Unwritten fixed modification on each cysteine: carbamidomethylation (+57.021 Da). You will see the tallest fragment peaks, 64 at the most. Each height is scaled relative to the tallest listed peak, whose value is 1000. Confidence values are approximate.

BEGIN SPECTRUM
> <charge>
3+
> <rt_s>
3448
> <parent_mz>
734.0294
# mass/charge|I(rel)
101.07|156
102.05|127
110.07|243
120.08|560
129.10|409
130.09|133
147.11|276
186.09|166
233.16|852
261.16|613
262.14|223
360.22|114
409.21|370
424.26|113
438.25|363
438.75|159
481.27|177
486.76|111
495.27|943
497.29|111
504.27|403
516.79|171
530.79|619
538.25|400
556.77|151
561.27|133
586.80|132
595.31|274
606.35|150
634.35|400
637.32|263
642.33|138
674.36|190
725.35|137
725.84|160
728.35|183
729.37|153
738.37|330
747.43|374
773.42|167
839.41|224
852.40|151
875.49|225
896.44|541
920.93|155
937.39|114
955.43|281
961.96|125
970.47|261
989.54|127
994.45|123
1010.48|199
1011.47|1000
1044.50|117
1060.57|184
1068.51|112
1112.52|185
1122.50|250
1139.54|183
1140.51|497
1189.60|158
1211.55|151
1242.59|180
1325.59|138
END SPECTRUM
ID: LFVHHIQNAEN(deam)GTTVEFDK
How sure: 98%
Precursor mass error: +3.1 ppm | Explained intensity: 78% | Backbone bonds with an ion: 17 of 18 | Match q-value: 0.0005 | Protein: Large ribosomal subunit protein bL21 (rplU, A0A139LBU6) | Protein positions: 20-38 | Organism: Bacteroides intestinalis | Precursor neutral mass: 2199.066 Da
Interpreted peaks:
1011.47  y9
495.27  b8²⁺
233.16  a2
530.79  b9²⁺
261.16  b2
120.08  immonium F
896.44  y8
1140.51  y10
129.10  y1-H2O
538.25  y4
634.35  b5
747.43  b6
409.21  y3
438.25  b7²⁺
738.37  y6
147.11  y1
595.31  b10²⁺
637.32  y5
970.47  y17²⁺
1122.50  y10-H2O
110.07  immonium H
875.49  b7
839.41  y7
262.14  y2
1060.57  b9
728.35  prec-NH3³⁺
186.09  int(NA)
1189.60  b10
101.07  immonium Q
920.93  y16²⁺
1211.55  y11
852.40  y15²⁺
606.35  a5
1325.59  y12
130.09  y1-NH3
586.80  b10-NH3²⁺
102.05  immonium E
989.54  b8
994.45  y9-NH3
360.22  b3
486.76  b8-NH3²⁺
497.29  b4

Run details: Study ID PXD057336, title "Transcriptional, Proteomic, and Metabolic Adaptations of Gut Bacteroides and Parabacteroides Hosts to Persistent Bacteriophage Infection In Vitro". Digestion of the proteins employed trypsin. Fragmentation was carried out by HCD, with Orbitrap Exploris 480 as the instrument.